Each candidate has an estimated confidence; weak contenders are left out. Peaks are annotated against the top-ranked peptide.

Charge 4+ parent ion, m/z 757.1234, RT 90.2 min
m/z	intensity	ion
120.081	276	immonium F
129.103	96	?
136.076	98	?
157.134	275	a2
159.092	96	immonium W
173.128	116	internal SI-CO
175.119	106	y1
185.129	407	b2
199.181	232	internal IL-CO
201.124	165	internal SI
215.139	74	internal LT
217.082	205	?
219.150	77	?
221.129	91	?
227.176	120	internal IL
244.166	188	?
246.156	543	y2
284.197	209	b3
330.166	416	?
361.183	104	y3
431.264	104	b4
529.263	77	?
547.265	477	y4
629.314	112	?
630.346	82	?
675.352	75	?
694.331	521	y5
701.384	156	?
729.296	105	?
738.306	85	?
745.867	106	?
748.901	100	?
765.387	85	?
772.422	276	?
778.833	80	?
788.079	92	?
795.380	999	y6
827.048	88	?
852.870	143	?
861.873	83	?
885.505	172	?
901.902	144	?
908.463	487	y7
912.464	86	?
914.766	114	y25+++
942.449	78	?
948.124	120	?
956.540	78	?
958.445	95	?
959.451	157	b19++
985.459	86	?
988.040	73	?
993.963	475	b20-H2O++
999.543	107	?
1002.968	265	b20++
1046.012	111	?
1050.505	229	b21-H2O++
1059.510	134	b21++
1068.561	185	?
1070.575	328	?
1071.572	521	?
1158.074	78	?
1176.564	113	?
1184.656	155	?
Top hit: ALVFVDN[+0.9840]HDNQRGHGAGGASILTFWDAR, uncertain; else ALVFVDNHDN[+0.9840]QRGHGAGGASILTFWDAR, outside chance; else ALVFVDNHDNQ[+0.9840]RGHGAGGASILTFWDAR, outside chance
Same sequence; the site is what is uncertain.

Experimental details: Taxon: Homo sapiens. Recorded for this sample: material: saliva; clinical group: healthy. Proteins were proteolysed with trypsin. Fragmentation = HCD.